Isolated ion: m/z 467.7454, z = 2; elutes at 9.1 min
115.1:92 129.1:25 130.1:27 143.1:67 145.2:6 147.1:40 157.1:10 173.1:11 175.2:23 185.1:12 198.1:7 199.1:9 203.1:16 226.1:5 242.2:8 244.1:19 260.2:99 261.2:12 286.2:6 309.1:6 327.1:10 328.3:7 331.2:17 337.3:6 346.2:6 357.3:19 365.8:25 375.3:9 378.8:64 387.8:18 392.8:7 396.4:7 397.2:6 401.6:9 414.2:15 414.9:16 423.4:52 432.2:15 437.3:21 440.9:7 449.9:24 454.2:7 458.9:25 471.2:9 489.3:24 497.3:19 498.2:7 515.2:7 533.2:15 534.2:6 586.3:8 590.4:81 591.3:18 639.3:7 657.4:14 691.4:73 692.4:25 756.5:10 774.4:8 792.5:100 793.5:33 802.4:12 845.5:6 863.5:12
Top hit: AATTTNDIK, 99%
Modifications: none
Monoisotopic mass: 933.4767 Da
Intensity explained: 61%
Cleavages seen: 8 of 8
Cleavage: one end was not made by the enzyme
Fragment ions:
m/z 115.1: a2
m/z 129.1: y1-H2O
m/z 130.1: y1-NH3
m/z 143.1: b2
m/z 147.1: y1
m/z 226.1: b3-H2O
m/z 242.2: y2-H2O
m/z 244.1: b3
m/z 260.2: y2
m/z 327.1: b4-H2O
m/z 337.3: y6-H2O^2+
m/z 346.2: y6^2+
m/z 375.3: y3
m/z 432.2: y8^2+
m/z 458.9: p-H2O^2+
m/z 489.3: y4
m/z 590.4: y5
m/z 591.3: y5 13C
m/z 657.4: b7-H2O
m/z 691.4: y6
m/z 692.4: y6 13C
m/z 774.4: y7-H2O
m/z 792.5: y7
m/z 793.5: y7 13C
m/z 845.5: y8-H2O
m/z 863.5: y8

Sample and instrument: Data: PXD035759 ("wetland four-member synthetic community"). Sample conditions: organism: Ruminiclostridium cellulolyticum + Desulfovibrio vulgaris + Methanospirillum hungatei + Methanosaeta concilii; strain: H10 + Hildenborough + JF-1 + GP6; material: cells (quad-culture cell pellet); medium: modified VM medium with 10 g/L cellulose. Proteolytic enzyme: trypsin. How were the spectra acquired? On LTQ Orbitrap Elite, using HCD. Fragment m/z values are accurate only to about 0.5.